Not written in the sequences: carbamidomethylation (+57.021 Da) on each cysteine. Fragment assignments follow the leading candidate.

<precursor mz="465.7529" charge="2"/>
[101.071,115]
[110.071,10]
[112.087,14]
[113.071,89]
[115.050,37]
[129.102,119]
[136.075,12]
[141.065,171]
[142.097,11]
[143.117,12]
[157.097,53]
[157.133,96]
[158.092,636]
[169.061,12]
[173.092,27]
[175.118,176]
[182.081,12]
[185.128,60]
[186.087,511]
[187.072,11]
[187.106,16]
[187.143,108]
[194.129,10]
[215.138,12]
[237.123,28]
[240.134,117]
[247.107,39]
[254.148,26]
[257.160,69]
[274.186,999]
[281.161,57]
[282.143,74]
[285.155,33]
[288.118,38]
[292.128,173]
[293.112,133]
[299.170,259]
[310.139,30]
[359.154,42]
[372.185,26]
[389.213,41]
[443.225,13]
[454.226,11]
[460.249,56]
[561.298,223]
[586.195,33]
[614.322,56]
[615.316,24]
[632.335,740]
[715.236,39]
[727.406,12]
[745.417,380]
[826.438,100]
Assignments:
- 175.118: y1
- 274.186: y2
- 389.213: y3
- 460.249: y4
- 561.298: y5
- 632.335: y6
- 745.417: y7
- 186.087: b2
- 299.170: b3
- 257.160: y2-NH3
- 372.185: y3-NH3
- 443.225: y4-NH3
- 614.322: y6-H2O
- 727.406: y7-H2O
- 169.061: b2-NH3
- 281.161: b3-H2O
- 282.143: b3-NH3
- 454.226: b5-NH3
- 158.092: a2
- 157.133: int LA-CO
- 173.092: int AT
- 185.128: int LA
- 187.072: int AD
- 288.118: int TAD
- 359.154: int ATAD
- 101.071: imm(Q)
- 112.087: imm(R-NH3)
Possible identities:
#1 GQLATADVR - secure
PTMs: none | Explained intensity: 77% | Bonds covered: 7 of 8 | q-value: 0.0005 | Measured neutral mass: 929.491 Da

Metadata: Proteins were digested with trypsin. Data acquired on Q Exactive.